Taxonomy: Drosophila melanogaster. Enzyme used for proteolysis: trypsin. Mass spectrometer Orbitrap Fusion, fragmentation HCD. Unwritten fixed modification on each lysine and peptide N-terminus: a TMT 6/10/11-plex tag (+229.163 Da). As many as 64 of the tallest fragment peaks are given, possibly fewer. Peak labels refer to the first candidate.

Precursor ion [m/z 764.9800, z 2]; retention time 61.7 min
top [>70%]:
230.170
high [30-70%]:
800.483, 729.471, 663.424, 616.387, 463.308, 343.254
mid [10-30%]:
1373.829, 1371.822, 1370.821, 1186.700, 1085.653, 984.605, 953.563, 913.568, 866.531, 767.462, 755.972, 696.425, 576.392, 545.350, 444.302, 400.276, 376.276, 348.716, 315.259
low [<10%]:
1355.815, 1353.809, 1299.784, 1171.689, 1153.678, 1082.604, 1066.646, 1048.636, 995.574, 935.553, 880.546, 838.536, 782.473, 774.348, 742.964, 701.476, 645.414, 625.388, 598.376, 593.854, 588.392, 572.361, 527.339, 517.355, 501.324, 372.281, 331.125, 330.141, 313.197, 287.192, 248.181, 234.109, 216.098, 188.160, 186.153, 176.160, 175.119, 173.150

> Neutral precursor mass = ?
Computed: 1527.945 Da. Method: (m/z − 1.00728) × 2.

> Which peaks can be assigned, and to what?
376.28: y1, 463.31: y2, 576.39: y3, 663.42: y4, 800.48: y5, 913.57: y6, 984.61: y7, 1085.65: y8, 1186.70: y9, 593.85: y9²⁺, 343.25: b1, 444.30: b2, 545.35: b3, 616.39: b4, 729.47: b5, 866.53: b6, 953.56: b7, 1066.65: b8, 1153.68: b9, 645.41: y4-H2O, 782.47: y5-H2O, 527.34: b3-H2O, 598.38: b4-H2O, 935.55: b7-H2O, 1048.64: b8-H2O, 315.26: a1, 517.36: a3, 588.39: a4, 701.48: a5, 838.54: a6, 755.97: precursor-H2O²⁺, 230.17: whole tag

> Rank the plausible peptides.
{"ITTALHSLSK": 0.99}

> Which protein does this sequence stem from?
Signal recognition particle 54 kDa protein (Srp54k, Q8T3P8), residues 10 to 19.

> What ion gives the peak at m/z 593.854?
Peak at m/z 593.854, assigned y9²⁺: the last 9 residues (TTALHSLSK), charge 2+.

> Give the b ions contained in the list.
b1, b2, b3, b4, b5, b6, b7, b8 and b9.